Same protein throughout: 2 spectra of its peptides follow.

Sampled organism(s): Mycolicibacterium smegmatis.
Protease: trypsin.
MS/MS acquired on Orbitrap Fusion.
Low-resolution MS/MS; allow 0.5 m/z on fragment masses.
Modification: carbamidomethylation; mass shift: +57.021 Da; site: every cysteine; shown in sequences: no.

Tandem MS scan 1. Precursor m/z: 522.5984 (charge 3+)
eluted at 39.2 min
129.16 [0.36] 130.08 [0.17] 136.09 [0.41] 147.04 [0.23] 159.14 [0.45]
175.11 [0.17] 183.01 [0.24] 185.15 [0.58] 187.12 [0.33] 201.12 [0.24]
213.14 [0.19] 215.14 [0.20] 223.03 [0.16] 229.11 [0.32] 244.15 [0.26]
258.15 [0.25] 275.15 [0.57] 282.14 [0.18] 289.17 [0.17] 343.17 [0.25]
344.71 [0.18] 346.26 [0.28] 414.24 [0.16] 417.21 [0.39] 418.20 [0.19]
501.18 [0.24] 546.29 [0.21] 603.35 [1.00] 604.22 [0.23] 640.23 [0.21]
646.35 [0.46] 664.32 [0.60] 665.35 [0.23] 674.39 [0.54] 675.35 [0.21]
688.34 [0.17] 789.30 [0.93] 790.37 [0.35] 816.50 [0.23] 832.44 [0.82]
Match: DKVASYIDAGEAAGAK - firm, 99%
Fragment matches: {"y_1-H2O": 129.16, "Y immonium": 136.09, "y_1": 147.04, "y_2-NH3": 201.12, "b_2": 244.15, "y_3-NH3": 258.15, "y_3": 275.15, "b_3": 343.17, "y_4": 346.26, "b_4": 414.24, "y_5": 417.21, "b_5": 501.18, "y_6": 546.29, "y_7": 603.35, "y_7 M+1": 604.22, "b_13(2+)": 646.35, "b_6": 664.32, "b_6 M+1": 665.35, "y_8": 674.39, "y_8 M+1": 675.35, "y_9": 789.30, "y_9 M+1": 790.37}

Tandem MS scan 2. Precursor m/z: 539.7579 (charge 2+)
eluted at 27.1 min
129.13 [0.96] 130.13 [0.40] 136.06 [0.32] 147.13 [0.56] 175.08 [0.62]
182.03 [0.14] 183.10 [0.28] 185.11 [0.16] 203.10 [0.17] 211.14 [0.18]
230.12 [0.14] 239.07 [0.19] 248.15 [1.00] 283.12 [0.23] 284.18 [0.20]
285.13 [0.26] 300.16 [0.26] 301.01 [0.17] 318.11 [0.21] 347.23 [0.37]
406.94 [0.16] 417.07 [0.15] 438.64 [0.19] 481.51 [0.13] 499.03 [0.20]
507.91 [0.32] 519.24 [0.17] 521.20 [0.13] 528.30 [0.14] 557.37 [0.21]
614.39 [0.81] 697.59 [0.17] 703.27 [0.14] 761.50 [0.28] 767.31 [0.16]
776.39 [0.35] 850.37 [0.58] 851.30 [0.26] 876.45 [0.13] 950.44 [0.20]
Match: DSDM[+15.9949]GPLVTK - firm, 99%
Fragment matches: {"y_1-H2O": 129.13, "y_1": 147.13, "a_2": 175.08, "b_2-H2O": 185.11, "b_2": 203.10, "y_2-H2O": 230.12, "y_2": 248.15, "b_3-H2O": 300.16, "b_3": 318.11, "y_3": 347.23, "y_8(2+)": 438.64, "y_5": 557.37, "y_6": 614.39, "y_7": 761.50, "y_8": 876.45}

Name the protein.
methylmalonate-semialdehyde dehydrogenase (CoA acylating) (MSMEI_2387, I7FBH2).

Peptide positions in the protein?
DSDMGPLVTK (317-326), DKVASYIDAGEAAGAK (330-345).

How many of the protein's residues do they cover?
The peptides include 26 of the 497 residues of the protein (5%).